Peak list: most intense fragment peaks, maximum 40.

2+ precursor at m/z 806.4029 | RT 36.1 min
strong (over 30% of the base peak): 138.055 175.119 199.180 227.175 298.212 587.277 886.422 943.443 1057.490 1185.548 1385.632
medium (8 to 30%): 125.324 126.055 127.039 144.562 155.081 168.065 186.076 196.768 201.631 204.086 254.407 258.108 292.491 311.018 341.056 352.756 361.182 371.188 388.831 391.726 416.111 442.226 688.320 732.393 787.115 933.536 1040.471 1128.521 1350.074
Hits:
1. IIAEGANGPTTPEADR	99%
Mods: none | Chemical formula: C67H110N20O26 | Intensity explained: 65% | Bond coverage: 11 of 15 | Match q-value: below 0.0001 | Taxon: Dicentrarchus labrax
Fragment matches:
175.119 → y1
361.182 → y3
587.277 → y5
688.320 → y6
886.422 → y8
943.443 → y9
1057.490 → y10
1128.521 → y11
1185.548 → y12
1385.632 → y14
227.175 → b2
298.212 → b3
1040.471 → y10-NH3
199.180 → a2
155.081 → int. GP
258.108 → int. AEG

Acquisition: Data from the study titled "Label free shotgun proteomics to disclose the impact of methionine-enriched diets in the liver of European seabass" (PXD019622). The sample was obtained from Dicentrarchus labrax. Conditions of this sample: material: liver; time: 85 days of feeding. enzyme=trypsin. Mass spectrometer used: Q Exactive.